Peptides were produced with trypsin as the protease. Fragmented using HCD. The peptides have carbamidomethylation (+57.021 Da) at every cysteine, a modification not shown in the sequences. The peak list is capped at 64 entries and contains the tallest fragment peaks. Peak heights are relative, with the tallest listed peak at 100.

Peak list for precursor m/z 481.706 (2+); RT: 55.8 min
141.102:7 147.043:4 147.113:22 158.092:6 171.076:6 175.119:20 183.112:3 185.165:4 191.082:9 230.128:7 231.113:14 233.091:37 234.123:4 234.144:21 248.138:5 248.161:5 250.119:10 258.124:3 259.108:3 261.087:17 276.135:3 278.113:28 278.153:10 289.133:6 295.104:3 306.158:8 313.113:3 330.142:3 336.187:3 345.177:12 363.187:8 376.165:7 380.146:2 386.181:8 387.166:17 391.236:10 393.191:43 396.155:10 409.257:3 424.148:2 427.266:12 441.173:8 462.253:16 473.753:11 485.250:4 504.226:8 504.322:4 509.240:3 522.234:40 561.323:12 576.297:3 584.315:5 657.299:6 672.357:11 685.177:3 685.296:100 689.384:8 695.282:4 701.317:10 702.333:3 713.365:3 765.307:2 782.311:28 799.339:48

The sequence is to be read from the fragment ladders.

Neutral mass 961.397 Da (precursor m/z 481.706, 2+).

In the y series, reading runs from the C-terminus and begins at water plus a proton (19.018):
y1 175.119: +156.101 = R
y2 306.158: +131.039 = M
y3 393.191: +87.033 = S
y4 522.234: +129.043 = E
y5 685.296: +163.062 = Y
y6 799.339: +114.043 = N
Gap between the last y ion and the whole peptide (MH+): 163.07 = Y

b ladder (N-terminus first), start = proton (1.007):
b2 278.113: +277.106 = a gap that fits N + Y (order open)
b3 441.173: +163.060 = Y

Peptide matched to the spectrum: YNYESMR, computed mass 961.396 Da.

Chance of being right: 99%
Assigned peaks:
| m/z | ion |
|---|---|
| 158.09 | y1-NH3 |
| 175.12 | y1 |
| 250.12 | a2 |
| 261.09 | b2-NH3 |
| 278.11 | b2 |
| 289.13 | y2-NH3 |
| 306.16 | y2 |
| 376.17 | y3-NH3 |
| 380.15 | int(YES) |
| 393.19 | y3 |
| 424.15 | b3-NH3 |
| 441.17 | b3 |
| 504.23 | y4-H2O |
| 522.23 | y4 |
| 685.30 | y5 |
| 782.31 | y6-NH3 |
| 799.34 | y6 |